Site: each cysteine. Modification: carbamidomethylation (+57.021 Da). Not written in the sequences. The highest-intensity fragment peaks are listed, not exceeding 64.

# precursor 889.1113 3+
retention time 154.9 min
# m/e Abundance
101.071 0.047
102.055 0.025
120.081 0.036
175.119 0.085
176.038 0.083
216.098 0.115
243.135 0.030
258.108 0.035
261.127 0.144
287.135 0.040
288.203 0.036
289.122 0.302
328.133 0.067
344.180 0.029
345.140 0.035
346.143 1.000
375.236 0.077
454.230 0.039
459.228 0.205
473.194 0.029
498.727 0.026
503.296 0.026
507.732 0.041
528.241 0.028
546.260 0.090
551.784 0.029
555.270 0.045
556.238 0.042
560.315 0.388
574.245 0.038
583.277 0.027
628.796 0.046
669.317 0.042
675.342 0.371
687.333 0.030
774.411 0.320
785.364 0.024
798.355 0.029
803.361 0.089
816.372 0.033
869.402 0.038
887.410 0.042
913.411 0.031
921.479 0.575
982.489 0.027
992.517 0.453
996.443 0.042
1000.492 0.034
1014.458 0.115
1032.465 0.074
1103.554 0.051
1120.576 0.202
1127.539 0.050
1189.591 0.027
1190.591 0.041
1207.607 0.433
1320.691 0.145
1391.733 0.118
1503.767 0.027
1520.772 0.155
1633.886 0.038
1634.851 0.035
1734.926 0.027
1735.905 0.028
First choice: [Formyl]-M[Oxidation]LGLSQEQTIEALSQAFVDGQSLR
P(correct): 0.90
Competing matches: none
Modified residues: formylation on the N-terminus and oxidation on M1
Formula: C113H185N31O41S
Share of listed intensity explained: 88%
Backbone bonds with an ion: 21 of 23
From protein: Probable 2-methylcitrate dehydratase (PDH1, Q12428)
Protein positions: 214-237
Residues the ladder does not order: Q6-E7, Q8-T9
Peak labels: immonium Q (101.07) | immonium E (102.06) | immonium F (120.08) | y1 (175.12) | b1 (176.04) | internal SQ (216.10) | internal IE (243.14) | internal QE (258.11) | a2 (261.13) | internal SQA (287.14) | y2 (288.20) | b2 (289.12) | b3-H2O (328.13) | internal TIE (344.18) | internal SQE (345.14) | b3 (346.14) | y3 (375.24) | b4 (459.23) | y4 (503.30) | b5 (546.26) | y10-H2O++ (551.78) | y5 (560.32) | y6 (675.34) | y7 (774.41) | b7 (803.36) | b8-H2O (913.41) | y8 (921.48) | y9 (992.52) | b9-H2O (1014.46) | b9 (1032.47) | y10-NH3 (1103.55) | y10 (1120.58) | b10-H2O (1127.54) | y11-H2O (1189.59) | y11-NH3 (1190.59) | y11 (1207.61) | y12 (1320.69) | y13 (1391.73) | y14 (1520.77)

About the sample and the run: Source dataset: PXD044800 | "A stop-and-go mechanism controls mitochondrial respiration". Organism(s): Saccharomyces cerevisiae. Conditions of this sample: material: mitochondria. Peptides were produced with trypsin as the protease. Spectra were acquired on Orbitrap Exploris 480.